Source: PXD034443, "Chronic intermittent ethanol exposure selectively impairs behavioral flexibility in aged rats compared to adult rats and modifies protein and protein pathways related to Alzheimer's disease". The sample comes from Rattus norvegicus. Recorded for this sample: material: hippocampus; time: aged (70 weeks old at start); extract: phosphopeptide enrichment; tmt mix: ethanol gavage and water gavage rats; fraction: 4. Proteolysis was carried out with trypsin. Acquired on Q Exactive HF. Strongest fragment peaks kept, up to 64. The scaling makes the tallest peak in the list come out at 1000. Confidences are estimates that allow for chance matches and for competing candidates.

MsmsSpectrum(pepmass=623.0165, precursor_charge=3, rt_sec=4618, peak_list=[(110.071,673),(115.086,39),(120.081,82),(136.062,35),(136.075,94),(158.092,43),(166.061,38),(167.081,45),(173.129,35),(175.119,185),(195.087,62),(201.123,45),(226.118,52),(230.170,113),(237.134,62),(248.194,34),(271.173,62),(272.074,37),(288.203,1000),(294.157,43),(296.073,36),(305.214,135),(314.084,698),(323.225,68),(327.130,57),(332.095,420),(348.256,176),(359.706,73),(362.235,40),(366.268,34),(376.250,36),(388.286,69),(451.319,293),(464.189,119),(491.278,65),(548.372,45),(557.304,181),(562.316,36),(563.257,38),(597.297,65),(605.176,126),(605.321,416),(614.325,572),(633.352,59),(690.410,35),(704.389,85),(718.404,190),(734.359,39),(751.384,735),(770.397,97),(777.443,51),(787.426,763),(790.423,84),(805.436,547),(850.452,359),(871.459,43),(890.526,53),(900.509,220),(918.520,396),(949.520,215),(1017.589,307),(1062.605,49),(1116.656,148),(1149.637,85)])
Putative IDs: {"[TMTpro]-GENLSLVVHGPGDIR": 0.99}
Calculated monoisotopic mass: 1866.0284 Da
Precursor mass error: -0.4 ppm
Explained intensity: 72%
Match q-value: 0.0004
Organism: Rattus norvegicus
Fragment ions: 110.071 [Imm-H], 158.092 [y(1)-NH3], 173.129 [internal LS-CO], 175.119 [y(1)], 195.087 [internal HG], 201.123 [internal LS], 237.134 [internal VH], 271.173 [y(2)-NH3], 288.203 [y(2)], 294.157 [internal VHG], 305.214 [cleaved tag], 327.130 [internal GPGD], 362.235 [b(1)], 491.278 [b(2)], 557.304 [y(5)], 597.297 [y(6)-NH3], 605.321 [b(3)], 614.325 [y(6)], 690.410 [a(4)], 718.404 [b(4)], 734.359 [y(7)-NH3], 751.384 [y(7)], 777.443 [a(5)], 787.426 [b(5)-H2O], 790.423 [b(13)++], 805.436 [b(5)], 850.452 [y(8)], 890.526 [a(6)], 900.509 [b(6)-H2O], 918.520 [b(6)], 949.520 [y(9)], 1017.589 [b(7)], 1062.605 [y(10)], 1116.656 [b(8)], 1149.637 [y(11)]